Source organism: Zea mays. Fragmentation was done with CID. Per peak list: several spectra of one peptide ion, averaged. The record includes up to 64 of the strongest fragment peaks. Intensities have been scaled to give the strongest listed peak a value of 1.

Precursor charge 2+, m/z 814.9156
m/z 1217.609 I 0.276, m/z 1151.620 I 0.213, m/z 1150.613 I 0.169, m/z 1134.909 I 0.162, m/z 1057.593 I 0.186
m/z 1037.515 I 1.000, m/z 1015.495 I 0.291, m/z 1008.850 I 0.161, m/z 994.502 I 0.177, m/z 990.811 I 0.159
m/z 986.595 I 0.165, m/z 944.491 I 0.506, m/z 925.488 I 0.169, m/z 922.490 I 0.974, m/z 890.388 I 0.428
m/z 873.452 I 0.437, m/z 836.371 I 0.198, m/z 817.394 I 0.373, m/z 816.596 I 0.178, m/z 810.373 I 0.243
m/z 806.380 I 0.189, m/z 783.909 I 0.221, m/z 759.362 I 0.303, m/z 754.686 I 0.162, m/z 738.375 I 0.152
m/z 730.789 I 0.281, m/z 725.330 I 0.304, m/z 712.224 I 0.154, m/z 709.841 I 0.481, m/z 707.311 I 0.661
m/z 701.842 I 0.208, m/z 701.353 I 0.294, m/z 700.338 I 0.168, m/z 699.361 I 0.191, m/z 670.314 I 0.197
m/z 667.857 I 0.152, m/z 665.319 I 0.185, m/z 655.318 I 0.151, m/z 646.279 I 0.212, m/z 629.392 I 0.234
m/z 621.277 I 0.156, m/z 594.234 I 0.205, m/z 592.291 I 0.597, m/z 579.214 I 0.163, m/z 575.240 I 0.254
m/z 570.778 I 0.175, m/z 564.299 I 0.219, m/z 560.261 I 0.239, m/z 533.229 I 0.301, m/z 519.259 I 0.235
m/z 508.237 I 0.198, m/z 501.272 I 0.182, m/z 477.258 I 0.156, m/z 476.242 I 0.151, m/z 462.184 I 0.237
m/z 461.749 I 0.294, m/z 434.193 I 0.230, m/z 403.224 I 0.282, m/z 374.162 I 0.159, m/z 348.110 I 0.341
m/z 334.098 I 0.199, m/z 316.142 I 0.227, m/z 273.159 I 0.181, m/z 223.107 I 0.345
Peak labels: b3 316.142; y8(2+) 461.749; y9(2+) 519.259; a5 564.299; b5 592.291; b6 707.311; p-NH3(2+) 806.380; y8 922.490; y9 1037.515
Best candidate: LDSYLDPSFMSIIK
Match probability: 0.90
Mods: none
Calculated mass: 1627.8167 Da
Share of listed intensity explained: 26%
Order not fixed by the main ion series: L1-S3, Y4-L5, P7-K14